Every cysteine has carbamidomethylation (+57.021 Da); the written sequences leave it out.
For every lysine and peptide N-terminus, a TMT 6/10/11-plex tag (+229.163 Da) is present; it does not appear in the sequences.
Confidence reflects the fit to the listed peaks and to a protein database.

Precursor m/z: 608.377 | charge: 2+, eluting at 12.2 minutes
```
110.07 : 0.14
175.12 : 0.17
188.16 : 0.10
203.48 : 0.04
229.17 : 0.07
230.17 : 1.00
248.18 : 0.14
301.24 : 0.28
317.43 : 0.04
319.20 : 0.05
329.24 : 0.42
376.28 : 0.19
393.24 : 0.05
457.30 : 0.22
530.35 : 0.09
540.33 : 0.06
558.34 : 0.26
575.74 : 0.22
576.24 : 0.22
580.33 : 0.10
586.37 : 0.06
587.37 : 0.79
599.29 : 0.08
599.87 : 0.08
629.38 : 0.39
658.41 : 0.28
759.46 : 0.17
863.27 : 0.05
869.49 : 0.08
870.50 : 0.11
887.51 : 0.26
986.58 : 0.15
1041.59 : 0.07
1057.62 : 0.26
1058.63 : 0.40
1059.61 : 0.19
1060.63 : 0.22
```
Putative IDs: {"VQTAPNK": "98%"}
Modified residues: only the fixed ones | Elemental formula: C48[13C]8H96N12[15N]2O15 | Theoretical neutral mass: 1214.7389 Da | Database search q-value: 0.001 | Precursor neutral mass: 1214.739 Da | Residues whose order the peaks leave open: P5-N6
Identified fragments:
y1	376.28
y3	587.37
y4	658.41
y5	759.46
y6	887.51
b1	329.24
b2	457.30
b3	558.34
b4	629.38
y6-H2O	869.49
y6-NH3	870.50
b3-H2O	540.33
a1	301.24
a3	530.35
parent-NH3++	599.87
cleaved tag	230.17

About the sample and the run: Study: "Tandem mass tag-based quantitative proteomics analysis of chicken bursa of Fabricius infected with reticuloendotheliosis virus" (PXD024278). This one is from Gallus gallus. Sample details: strain: specific-pathogen-free chicken; material: bursa of Fabricius; fraction: 8. Proteins were digested with trypsin. The peptide ions were fragmented by HCD; the mass spectrometer was Q Exactive Plus.